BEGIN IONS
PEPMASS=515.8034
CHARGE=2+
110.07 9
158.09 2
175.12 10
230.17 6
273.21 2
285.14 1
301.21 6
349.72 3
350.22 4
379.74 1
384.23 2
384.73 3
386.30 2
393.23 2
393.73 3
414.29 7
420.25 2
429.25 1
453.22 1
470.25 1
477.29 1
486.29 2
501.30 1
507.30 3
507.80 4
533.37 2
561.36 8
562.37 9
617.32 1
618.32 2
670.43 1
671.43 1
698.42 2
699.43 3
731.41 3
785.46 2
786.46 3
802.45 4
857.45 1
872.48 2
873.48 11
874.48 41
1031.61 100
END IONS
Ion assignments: 175.12 is y1 +R | 470.25 is y4 +HSA | 617.32 is y5 +F | 301.21 is b1 +[TMT6plex]-A | 414.29 is b2 +L | 561.36 is b3 +F | 698.42 is b4 +H | 349.72 is b4++ | 785.46 is b5 +S | 393.23 is b5++ | 158.09 is y1-NH3 | 453.22 is y4-NH3 | 384.23 is b5-H2O++ | 273.21 is a1 | 386.30 is a2 | 533.37 is a3 | 670.43 is a4 | 110.07 is H immonium | 230.17 is tag ion
Matches: {"[TMT6plex]-ALFHSAR": "high, 98%"}
Modifications: a TMT 6/10/11-plex tag on the N-terminus
Theoretical neutral mass: 1029.5923 Da
Explained intensity: 25%
Cleavages seen: 6 of 6
Order not fixed by the main ion series: none

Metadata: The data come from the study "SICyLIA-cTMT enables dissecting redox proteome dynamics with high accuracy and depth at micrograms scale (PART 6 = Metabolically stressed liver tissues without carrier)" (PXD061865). Sample species: Mus musculus. Recorded for this sample: strain: C57BL/6J background; material: liver; tmt channels: wild type and ob/ob mouse livers. The proteins were cleaved with trypsin. For these measurements the instrument was Orbitrap Fusion Lumos. The peak lists were processed by MaxQuant, which moves fragments of known charge to their 1+ m/z.